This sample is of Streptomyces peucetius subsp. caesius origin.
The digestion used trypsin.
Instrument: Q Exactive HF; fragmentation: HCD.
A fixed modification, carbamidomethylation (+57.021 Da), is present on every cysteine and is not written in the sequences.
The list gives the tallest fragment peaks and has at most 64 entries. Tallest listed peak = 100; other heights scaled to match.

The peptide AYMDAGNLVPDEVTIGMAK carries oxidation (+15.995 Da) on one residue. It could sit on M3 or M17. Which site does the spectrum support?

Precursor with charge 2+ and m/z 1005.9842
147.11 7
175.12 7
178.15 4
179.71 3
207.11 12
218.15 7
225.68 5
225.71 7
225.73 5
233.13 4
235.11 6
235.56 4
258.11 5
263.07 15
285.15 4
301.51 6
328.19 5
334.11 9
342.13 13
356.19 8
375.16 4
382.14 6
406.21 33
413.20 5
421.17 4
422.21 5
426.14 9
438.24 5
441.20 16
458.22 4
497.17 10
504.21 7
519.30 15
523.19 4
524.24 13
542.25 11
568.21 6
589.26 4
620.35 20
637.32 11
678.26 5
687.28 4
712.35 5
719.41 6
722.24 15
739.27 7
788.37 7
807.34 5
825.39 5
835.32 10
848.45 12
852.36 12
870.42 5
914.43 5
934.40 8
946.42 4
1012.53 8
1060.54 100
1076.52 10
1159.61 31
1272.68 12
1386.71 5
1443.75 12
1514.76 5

With the modification on M3 there is a fit to y4 at 406.21, y10 at 1060.54 and y11 at 1159.61; with it on M17 there is not. The site is M3, that is, AYM[+15.9949]DAGNLVPDEVTIGMAK.

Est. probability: 99%
Fragment matches: 147.11 -> y1, 207.11 -> a2, 218.15 -> y2, 235.11 -> b2, 263.07 -> internal M[+15.9949]D, 285.15 -> internal GNL, 334.11 -> internal M[+15.9949]DA, 342.13 -> internal PDE, 356.19 -> internal AGNL, 382.14 -> b3, 406.21 -> y4, 426.14 -> internal YM[+15.9949]D, 441.20 -> internal VPDE, 497.17 -> b4, 504.21 -> b5-64, 519.30 -> y5, 542.25 -> internal PDEVT, 568.21 -> b5, 620.35 -> y6, 719.41 -> y7, 722.24 -> b7-17, 739.27 -> b7, 835.32 -> b8-17, 848.45 -> y8, 852.36 -> b8, 934.40 -> b9-17, 1060.54 -> y10, 1159.61 -> y11, 1272.68 -> y12, 1443.75 -> y14